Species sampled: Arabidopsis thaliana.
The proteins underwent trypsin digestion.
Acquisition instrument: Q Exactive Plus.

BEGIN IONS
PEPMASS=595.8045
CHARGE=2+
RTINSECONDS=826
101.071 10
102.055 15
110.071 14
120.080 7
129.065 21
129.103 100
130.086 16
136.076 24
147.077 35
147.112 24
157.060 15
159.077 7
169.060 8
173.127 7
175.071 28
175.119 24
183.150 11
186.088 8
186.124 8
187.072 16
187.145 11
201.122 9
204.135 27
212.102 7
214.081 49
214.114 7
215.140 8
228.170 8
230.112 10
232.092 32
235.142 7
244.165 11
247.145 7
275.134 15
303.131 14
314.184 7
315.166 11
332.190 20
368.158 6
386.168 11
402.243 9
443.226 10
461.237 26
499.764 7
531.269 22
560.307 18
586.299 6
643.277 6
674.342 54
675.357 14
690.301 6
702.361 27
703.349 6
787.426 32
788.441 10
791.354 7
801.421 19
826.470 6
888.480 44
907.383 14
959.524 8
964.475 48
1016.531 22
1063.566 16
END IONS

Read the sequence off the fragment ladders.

The 2+ precursor ion, m/z 595.8045, has neutral mass 1189.594 Da.

y-ion series, C-terminus onward, starting at 19.018 (water plus a proton):
y1 147.112: +128.094 = K
y2 204.135: +57.023 = G
y3 332.190: +128.055 = Q
y4 461.237: +129.047 = E
y5 560.307: +99.070 = V
y6 674.342: +114.035 = N
y7 787.426: +113.084 = L/I
y8 888.480: +101.054 = T
y9 959.524: +71.044 = A
y10 1016.531: +57.007 = G
From: last y ion; to: whole peptide (MH+); difference: 174.07 = maybe S + S

b ladder (N-terminus first), start = proton (1.007):
b2 175.071: +174.064 = maybe S + S
b3 232.092: +57.021 = G
b4 303.131: +71.039 = A

These singly charged ions give only part of the sequence: [174.064 Da]GATLNVEQGK. Any L could be I.

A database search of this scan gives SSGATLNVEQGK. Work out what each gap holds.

174.064 = SS (calculated 174.064)
Whole peptide: calculated 1189.594 Da, measured 1189.594.

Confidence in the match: 0.99
Ions assigned: 101.071 (imm. Q); 102.055 (imm. E); 129.065 (int GA); 129.103 (y(1)-H2O); 130.086 (y(1)-NH3); 147.077 (a(2)); 147.112 (y(1)); 157.060 (b(2)-H2O); 175.071 (b(2)); 186.088 (int QG); 186.124 (y(2)-H2O); 187.145 (int TL-CO); 204.135 (y(2)); 212.102 (int GAT-H2O); 214.081 (b(3)-H2O); 215.140 (int TL); 230.112 (int GAT); 232.092 (b(3)); 275.134 (a(4)); 303.131 (b(4)); 314.184 (y(3)-H2O); 315.166 (y(3)-NH3); 332.190 (y(3)); 386.168 (b(5)-H2O); 443.226 (y(4)-H2O); 461.237 (y(4)); 499.764 (y(10)-H2O^2+); 560.307 (y(5)); 674.342 (y(6)); 787.426 (y(7)); 888.480 (y(8)); 959.524 (y(9)); 1016.531 (y(10))